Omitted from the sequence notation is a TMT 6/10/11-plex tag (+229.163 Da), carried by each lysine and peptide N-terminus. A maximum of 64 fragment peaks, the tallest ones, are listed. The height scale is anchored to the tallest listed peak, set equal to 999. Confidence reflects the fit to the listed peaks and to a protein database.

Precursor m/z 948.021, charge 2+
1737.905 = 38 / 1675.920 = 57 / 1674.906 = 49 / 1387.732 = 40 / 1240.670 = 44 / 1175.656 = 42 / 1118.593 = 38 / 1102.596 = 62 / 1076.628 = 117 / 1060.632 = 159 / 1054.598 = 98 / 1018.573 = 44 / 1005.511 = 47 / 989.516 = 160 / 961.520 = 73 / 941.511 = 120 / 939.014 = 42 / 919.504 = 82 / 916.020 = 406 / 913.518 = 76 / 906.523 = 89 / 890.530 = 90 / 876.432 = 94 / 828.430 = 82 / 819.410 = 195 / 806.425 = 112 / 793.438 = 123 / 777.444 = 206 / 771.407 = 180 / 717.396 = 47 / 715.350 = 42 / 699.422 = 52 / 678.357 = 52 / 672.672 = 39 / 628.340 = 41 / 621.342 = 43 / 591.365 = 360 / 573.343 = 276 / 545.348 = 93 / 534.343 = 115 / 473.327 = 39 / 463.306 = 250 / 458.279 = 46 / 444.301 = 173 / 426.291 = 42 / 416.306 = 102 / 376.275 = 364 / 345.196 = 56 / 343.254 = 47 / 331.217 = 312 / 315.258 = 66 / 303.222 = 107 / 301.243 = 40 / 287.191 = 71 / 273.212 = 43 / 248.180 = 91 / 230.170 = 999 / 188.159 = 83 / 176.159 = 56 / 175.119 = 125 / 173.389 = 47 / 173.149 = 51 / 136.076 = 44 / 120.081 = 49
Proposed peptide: TIEMDGLLW[Oxidation]GASK
Confidence in the match: 60%
Alternative assignments: TIEM[Oxidation]DGLLWGASK - 35%
Precursor neutral mass: 1894.027 Da
Fragment ions for the first candidate:
230.170	intact tag
303.222	a1
331.217	b1
376.275	y1
416.306	a2
426.291	b2-H2O
444.301	b2
463.306	y2
534.343	y3
545.348	a3
573.343	b3
591.365	y4
793.438	y5
819.410	b5
876.432	b6
906.523	y6
939.014	parent-H2O 2+
961.520	a7
989.516	b7
1076.628	y8
1102.596	b8

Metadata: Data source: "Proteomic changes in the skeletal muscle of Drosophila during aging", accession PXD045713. Sample from Drosophila melanogaster. Sample conditions: run type: fraction series; strain: w1118; material: thorax (skeletal muscle), male; mixed conditions: age 1 week and 8 weeks; fraction: 1. Cleavage enzyme: trypsin. Precursors were fragmented using HCD; instrument: Orbitrap Fusion.